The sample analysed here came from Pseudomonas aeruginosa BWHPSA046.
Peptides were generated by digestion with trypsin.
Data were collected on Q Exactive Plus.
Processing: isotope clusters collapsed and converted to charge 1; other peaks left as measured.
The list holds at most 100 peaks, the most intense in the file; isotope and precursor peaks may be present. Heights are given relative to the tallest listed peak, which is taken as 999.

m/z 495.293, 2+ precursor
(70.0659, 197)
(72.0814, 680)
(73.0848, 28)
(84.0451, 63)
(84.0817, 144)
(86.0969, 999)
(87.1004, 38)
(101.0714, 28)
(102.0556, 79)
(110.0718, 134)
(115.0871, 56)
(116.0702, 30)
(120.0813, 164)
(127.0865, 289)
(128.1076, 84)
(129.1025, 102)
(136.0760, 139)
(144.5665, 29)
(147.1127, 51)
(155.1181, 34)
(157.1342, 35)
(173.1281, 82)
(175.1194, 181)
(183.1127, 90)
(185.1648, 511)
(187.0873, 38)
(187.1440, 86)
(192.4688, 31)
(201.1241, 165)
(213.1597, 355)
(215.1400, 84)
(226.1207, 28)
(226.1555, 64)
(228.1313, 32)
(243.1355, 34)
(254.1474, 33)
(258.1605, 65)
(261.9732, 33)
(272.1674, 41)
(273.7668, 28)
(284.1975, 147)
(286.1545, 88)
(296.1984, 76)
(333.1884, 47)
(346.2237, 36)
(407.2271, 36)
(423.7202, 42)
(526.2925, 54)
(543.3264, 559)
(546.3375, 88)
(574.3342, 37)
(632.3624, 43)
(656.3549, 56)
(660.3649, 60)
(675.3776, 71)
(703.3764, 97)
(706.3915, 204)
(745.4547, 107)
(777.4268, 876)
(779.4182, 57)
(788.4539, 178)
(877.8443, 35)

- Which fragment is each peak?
  imm(L/I) (86.0969), y7 (777.4268), imm(V) (72.0814), y5 (543.3264), a2 (185.1648), b2 (213.1597), y6 (706.3915), imm(P) (70.0659), y1 (175.1194), IS internal (201.1241), b3 (284.1975), imm(Y) (136.0760), IS-H2O internal (183.1127), IS-CO internal (173.1281), y3 (333.1884), y5 2+ (272.1674), imm(L/I) iso1 (87.1004), imm(V) iso1 (73.0848)

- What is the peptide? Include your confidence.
  LVAYPISAR
Probability correct: 98%
Other possibilities: -

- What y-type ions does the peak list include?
  y1, y3, y5, y6 and y7.

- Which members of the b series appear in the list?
  b2 and b3.

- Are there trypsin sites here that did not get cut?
  No, none.

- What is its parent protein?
  5-methylphenazine-1-carboxylate 1-monooxygenase (phzS, Q9HWG9), residues 216 to 224.